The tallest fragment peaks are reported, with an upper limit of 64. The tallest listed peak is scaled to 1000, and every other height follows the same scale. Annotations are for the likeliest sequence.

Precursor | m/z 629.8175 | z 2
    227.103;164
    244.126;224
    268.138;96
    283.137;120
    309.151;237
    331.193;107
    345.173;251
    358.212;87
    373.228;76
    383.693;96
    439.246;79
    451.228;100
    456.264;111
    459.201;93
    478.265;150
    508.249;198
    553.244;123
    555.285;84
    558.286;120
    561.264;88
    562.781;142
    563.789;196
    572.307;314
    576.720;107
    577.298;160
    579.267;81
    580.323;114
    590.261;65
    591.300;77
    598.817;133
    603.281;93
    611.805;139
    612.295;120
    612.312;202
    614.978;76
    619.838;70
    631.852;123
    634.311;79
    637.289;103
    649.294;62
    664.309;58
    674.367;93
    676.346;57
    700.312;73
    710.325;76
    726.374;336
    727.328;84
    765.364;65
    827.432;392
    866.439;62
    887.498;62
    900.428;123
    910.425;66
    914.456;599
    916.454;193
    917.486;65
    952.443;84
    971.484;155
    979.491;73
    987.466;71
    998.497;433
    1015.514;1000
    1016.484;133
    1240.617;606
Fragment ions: 331.193 -> y3 +SPK | 478.265 -> y4 +F | 726.374 -> y6 +FT | 827.432 -> y7 +T | 914.456 -> y8 +S | 1015.514 -> y9 +T | 572.307 -> y10^2+ +K | 244.126 -> b2 +DK | 345.173 -> b3 +T | 508.249 -> b9^2+ | 998.497 -> y9-17 | 563.789 -> y10-17^2+ | 227.103 -> b2-17 | 910.425 -> b8-18
Proposed peptide: DKTSTFTFSPK
Match probability: 0.99
Not ruled out: nothing close
Elemental formula: C57H87N13O19; Precursor mass error: -2.9 ppm; Bonds covered: 8 of 10; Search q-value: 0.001; Organism: Flavobacterium johnsoniae; Observed mass: 1257.620 Da; Order not shown by the fragments: F6-T7, P10-K11

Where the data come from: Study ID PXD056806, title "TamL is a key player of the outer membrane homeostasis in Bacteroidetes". In terms of species, the sample is from Flavobacterium johnsoniae. The peptides result from digestion with trypsin. Data were collected on timsTOF Pro.